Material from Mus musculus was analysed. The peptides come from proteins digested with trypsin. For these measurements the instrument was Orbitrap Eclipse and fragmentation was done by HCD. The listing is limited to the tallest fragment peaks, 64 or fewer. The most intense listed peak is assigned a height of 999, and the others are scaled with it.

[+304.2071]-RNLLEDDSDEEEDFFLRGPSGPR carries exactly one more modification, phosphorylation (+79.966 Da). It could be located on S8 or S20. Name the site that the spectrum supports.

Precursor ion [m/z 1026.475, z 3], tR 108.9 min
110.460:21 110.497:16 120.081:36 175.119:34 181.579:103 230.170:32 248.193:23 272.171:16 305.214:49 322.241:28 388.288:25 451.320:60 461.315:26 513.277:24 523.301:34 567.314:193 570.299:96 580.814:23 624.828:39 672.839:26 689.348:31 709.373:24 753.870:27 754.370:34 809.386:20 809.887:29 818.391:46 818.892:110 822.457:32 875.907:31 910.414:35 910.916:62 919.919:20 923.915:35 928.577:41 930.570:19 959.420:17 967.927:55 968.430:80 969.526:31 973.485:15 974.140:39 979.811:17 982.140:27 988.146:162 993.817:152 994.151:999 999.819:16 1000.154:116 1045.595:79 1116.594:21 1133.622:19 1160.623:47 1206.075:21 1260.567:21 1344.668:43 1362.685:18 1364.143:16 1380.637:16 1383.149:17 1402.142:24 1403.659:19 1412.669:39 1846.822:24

Assigned site S8: [+304.2071]-RNLLEDDS[+79.9663]DEEEDFFLRGPSGPR. y10 2+ at 567.314, y6 at 570.299 and y14 2+ at 818.391 will fit S8 but will not fit S20.

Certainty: secure
Interpreted peaks:
y1 +R 175.119
y2 +P 272.171
y5 +PSG 513.277
y6 +G 570.299
y10 1133.622
y10 2+ 567.314
y11 2+ +D 624.828
y12 2+ +E 689.348
y13 2+ +E 753.870
y14 2+ +E 818.391
y15 2+ +D 875.907
b1 +[+304.2071]-R 461.315
b5 930.570
b6 +D 1045.595
b6 2+ 523.301
b7 +D 1160.623
b7 2+ 580.814
y7-NH3 709.373
y8-NH3 822.457
y9-NH3 969.526
y10-NH3 1116.594
y14-H2O 2+ 809.386
y16-H3PO4 2+ 910.414
y17-H3PO4 2+ 967.927
b9-H3PO4 1344.668
b9-H3PO4 2+ 672.839
b13-H3PO4 1846.822
b13-H3PO4 2+ 923.915
p-H3PO4 3+ 993.817
imm. F 120.081
whole tag 305.214
y13 2+ isotope 754.370
y14-H2O 2+ isotope 809.887
y16-H3PO4 2+ isotope 910.916
y17-H3PO4 2+ isotope 968.430